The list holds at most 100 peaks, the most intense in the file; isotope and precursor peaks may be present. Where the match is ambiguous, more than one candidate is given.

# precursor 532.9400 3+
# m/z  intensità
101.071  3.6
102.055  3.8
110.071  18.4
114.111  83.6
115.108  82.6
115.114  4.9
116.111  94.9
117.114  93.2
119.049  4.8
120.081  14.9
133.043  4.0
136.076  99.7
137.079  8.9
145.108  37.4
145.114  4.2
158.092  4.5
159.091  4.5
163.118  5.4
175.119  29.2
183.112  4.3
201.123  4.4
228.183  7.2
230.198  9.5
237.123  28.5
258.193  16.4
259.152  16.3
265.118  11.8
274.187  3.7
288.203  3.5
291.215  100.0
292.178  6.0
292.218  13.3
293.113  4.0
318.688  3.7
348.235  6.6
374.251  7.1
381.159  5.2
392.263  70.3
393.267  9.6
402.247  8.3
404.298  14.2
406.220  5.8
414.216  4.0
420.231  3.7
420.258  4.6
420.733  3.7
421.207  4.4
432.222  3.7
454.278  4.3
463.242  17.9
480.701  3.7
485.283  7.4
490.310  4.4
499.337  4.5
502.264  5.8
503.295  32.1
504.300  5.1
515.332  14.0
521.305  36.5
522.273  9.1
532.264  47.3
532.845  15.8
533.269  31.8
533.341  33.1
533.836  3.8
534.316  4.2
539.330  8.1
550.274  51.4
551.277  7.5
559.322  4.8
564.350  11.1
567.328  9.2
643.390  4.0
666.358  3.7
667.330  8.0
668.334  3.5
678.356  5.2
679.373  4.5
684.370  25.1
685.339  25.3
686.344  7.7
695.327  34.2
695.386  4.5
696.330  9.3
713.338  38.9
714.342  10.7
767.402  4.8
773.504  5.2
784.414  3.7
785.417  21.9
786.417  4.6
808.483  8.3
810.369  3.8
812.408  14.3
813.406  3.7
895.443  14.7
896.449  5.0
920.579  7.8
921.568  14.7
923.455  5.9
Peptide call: [iTRAQ4plex]-NFGSYVTYETK[iTRAQ4plex]
Posterior probability: 0.99
Next best: -
Modified residues: an iTRAQ 4-plex tag on the N-terminus and an iTRAQ 4-plex tag on K11 | Chemical formula: C68[13C]6H109N15[15N]2O22 | Mass error: -5.8 ppm | Explained intensity: 71% | Bonds covered: 10 of 10 | Protein match: Dynein light chain (BC048507, Q80ZS7) | Protein positions: 61-71
Explained peaks: 291.215 is y1, 392.263 is y2, 521.305 is y3, 684.370 is y4, 785.417 is y5, 259.152 is b1, 406.220 is b2, 463.242 is b3, 550.274 is b4, 713.338 is b5, 812.408 is b6, 274.187 is y1-NH3, 374.251 is y2-H2O, 503.295 is y3-H2O, 666.358 is y4-H2O, 767.402 is y5-H2O, 695.327 is b5-H2O, 895.443 is b7-H2O, 685.339 is a5, 784.414 is a6, 183.112 is internal VT-H2O, 201.123 is internal VT, 237.123 is internal TY-CO, 265.118 is internal TY, 293.113 is internal YE, 102.055 is imm E, 120.081 is imm F, 136.076 is imm Y, 145.108 is cleaved tag, 114.111 is reporter ion, 115.108 is reporter ion, 115.114 is reporter ion, 116.111 is reporter ion, 117.114 is reporter ion, 137.079 is imm Y+i, 292.218 is y1+i, 393.267 is y2+i, 504.300 is y3-H2O+i, 551.277 is b4+i, 686.344 is a5+i, 696.330 is b5-H2O+i, 714.342 is b5+i, 786.417 is y5+i, 813.406 is b6+i, 896.449 is b7-H2O+i

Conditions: Species: Mus musculus. Cleaved with trypsin. The experiment used Q Exactive as its mass spectrometer.